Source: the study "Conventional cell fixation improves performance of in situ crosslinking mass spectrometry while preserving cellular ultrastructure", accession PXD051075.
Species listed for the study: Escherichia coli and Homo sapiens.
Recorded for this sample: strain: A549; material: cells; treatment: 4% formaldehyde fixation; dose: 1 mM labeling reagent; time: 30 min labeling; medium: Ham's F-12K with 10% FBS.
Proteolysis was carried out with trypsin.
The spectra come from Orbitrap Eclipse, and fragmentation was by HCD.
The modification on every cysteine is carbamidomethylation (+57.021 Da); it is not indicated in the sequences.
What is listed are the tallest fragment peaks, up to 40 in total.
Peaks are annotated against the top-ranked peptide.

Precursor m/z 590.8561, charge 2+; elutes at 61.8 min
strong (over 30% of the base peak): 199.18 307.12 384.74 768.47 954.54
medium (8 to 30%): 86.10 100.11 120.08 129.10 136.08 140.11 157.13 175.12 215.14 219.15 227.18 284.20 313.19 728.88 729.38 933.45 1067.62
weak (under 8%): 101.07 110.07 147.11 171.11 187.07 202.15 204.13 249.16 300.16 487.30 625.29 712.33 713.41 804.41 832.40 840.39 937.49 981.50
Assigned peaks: y1 +R 175.12 | y3 +QK[Propionyl] 487.30 | y5 +PK[Propionyl] 768.47 | y5++ 384.74 | y7 +GE 954.54 | y8 +L 1067.62 | b2 +IL 227.18 | b3 +G 284.20 | a2 199.18 | int(LG) 171.11 | int(GE) 187.07 | int(LGE) 300.16 | int(K[Propionyl]Q) 313.19 | imm. L/I 86.10 | imm. Q 101.07
Leading candidate: ILGEPK[Propionyl]QK[Propionyl]R - 90%
Elemental formula: C53H93N15O15
Calculated mass: 1179.6976 Da
Precursor mass error: +0.1 ppm
Intensity explained: 55%
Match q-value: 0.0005
Protein match: Protein-glutamine gamma-glutamyltransferase 2 (TGM2, P21980)
Residues: 593-601